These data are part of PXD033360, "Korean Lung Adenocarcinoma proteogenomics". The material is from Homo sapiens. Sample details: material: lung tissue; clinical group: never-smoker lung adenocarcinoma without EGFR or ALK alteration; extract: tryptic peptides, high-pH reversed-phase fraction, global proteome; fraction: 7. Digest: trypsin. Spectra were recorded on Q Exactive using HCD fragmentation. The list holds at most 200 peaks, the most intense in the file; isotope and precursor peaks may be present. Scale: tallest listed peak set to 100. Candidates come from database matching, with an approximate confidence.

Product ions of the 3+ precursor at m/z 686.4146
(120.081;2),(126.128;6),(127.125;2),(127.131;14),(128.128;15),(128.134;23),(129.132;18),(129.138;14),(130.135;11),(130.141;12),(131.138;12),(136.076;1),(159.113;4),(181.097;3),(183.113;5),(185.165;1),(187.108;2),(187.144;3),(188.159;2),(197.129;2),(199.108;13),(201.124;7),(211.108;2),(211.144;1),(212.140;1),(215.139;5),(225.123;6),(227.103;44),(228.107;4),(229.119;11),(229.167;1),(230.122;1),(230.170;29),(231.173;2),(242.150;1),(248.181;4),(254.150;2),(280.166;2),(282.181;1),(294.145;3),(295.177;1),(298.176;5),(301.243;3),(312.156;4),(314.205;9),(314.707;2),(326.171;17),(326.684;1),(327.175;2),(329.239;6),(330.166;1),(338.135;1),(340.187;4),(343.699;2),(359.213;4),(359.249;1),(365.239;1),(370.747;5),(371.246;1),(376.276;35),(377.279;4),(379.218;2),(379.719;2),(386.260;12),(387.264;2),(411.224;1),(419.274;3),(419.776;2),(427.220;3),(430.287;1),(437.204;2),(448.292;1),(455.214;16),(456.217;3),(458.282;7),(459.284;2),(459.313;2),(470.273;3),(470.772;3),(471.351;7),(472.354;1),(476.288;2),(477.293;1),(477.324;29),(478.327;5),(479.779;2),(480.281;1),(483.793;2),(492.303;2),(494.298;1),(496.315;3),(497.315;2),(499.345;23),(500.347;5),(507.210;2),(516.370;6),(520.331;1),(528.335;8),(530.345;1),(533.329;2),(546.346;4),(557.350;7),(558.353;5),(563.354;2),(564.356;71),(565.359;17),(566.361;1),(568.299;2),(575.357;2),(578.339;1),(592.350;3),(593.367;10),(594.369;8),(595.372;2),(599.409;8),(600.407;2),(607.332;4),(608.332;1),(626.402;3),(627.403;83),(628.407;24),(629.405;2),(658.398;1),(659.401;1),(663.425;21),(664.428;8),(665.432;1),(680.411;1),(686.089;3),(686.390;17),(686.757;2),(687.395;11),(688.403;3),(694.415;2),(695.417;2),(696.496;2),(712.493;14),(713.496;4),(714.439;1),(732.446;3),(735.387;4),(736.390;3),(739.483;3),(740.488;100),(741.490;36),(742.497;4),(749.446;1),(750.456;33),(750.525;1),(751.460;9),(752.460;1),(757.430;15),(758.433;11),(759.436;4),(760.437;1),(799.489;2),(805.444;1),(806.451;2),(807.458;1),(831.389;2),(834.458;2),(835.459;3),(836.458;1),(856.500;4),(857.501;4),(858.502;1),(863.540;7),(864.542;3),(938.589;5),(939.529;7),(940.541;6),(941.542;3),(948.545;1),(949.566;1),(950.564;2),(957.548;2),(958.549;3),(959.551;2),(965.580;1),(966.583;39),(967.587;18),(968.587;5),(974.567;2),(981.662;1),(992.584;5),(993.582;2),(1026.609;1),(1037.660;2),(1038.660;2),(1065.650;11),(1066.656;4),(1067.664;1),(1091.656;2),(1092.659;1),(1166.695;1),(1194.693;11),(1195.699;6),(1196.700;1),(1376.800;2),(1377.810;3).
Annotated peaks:
y1	376.28
y2	477.32
y3	564.36
y4	663.43
y5	750.46
y6	863.54
y7	992.58
y8	1091.66
b1	329.24
b2	386.26
b3	499.35
b4	627.40
b5	740.49
b7	966.58
b8	1065.65
b9	1194.69
y1-NH3	359.25
y2-H2O	459.31
y3-H2O	546.35
y5-H2O	732.45
y7-H2O	974.57
b11-H2O	1376.80
a1	301.24
a3	471.35
a4	599.41
a5	712.49
a7	938.59
a8	1037.66
a9	1166.70
p-H2O^3+	680.41
internal-SV-CO	159.11
internal-LS-H2O	183.11
internal-SV	187.11
internal-PE-CO	199.11
internal-LS	201.12
internal-EV-H2O	211.11
internal-LP	211.14
internal-PE	227.10
internal-EV	229.12
internal-IQ	242.15
internal-ELS-H2O	312.16
internal-PEV	326.17
internal-ELS	330.17
internal-LPE	340.19
internal-PEVE	455.21
internal-PEVEL	568.30
tag ion	230.17
reporter ion	126.13
reporter ion	127.13
reporter ion	127.13
reporter ion	128.13
reporter ion	128.13
reporter ion	129.13
reporter ion	129.14
reporter ion	130.14
reporter ion	130.14
reporter ion	131.14
internal-PE 13C	228.11
internal-EV 13C	230.12
tag ion 13C	231.17
internal-PEV 13C	327.18
y1 13C	377.28
b2 13C	387.26
internal-PEVE 13C	456.22
a3 13C	472.35
y2 13C	478.33
b3 13C	500.35
y3 13C	565.36
y3 13C2	566.36
a4 13C	600.41
b4 13C	628.41
b4 13C2	629.41
y4 13C	664.43
y4 13C2	665.43
a5 13C	713.50
b5 13C	741.49
b5 13C2	742.50
y5 13C	751.46
y5 13C2	752.46
y6 13C	864.54
b7 13C	967.59
b7 13C2	968.59
y7 13C	993.58
a8 13C	1038.66
b8 13C	1066.66
b8 13C2	1067.66
y8 13C	1092.66
b9 13C	1195.70
b9 13C2	1196.70
b11-H2O 13C	1377.81
Top hit: [+229.1629]-VGIQLPEVELSVSTK[+229.1629]
Certainty: 0.99
PTMs: a TMT 6/10/11-plex tag on the N-terminus and a TMT 6/10/11-plex tag on K15
Theoretical neutral mass: 2056.2186 Da
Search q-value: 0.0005
Protein: Neuroblast differentiation-associated protein AHNAK (AHNAK, Q09666)
Location: 5874-5888
Organism: Homo sapiens
Precursor neutral mass: 2056.222 Da
Order not fixed by the main ion series: P6-E7